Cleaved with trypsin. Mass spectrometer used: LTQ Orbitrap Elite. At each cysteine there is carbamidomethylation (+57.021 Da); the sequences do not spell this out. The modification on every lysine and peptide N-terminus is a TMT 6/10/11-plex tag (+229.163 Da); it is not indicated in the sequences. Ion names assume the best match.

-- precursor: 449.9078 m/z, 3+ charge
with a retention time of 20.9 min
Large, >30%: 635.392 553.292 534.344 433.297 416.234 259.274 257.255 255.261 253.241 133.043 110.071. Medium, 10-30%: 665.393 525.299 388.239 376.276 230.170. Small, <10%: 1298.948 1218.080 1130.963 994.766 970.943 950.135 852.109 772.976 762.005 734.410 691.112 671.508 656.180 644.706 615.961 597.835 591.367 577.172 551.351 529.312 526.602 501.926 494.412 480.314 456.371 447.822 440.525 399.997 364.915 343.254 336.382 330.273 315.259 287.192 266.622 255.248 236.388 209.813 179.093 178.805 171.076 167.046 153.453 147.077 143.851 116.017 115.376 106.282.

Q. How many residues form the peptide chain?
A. 8 amino acid residues.

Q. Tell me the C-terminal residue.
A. The residue is lysine (K).

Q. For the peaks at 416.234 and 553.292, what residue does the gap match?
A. The gap comes to 137.058. The residue that fits is histidine (H), residue mass 137.059.

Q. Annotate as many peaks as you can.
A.
m/z 376.28: y1 +K
m/z 433.30: y2 +G
m/z 534.34: y3 +T
m/z 635.39: y4 +T
m/z 287.19: b1 +G
m/z 416.23: b2 +E
m/z 553.29: b3 +H
m/z 388.24: a2
m/z 525.30: a3
m/z 110.07: Imm-H
m/z 133.04: Imm-C(cam)
m/z 230.17: whole tag

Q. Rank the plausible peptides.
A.
- GEHCTTGK (99%)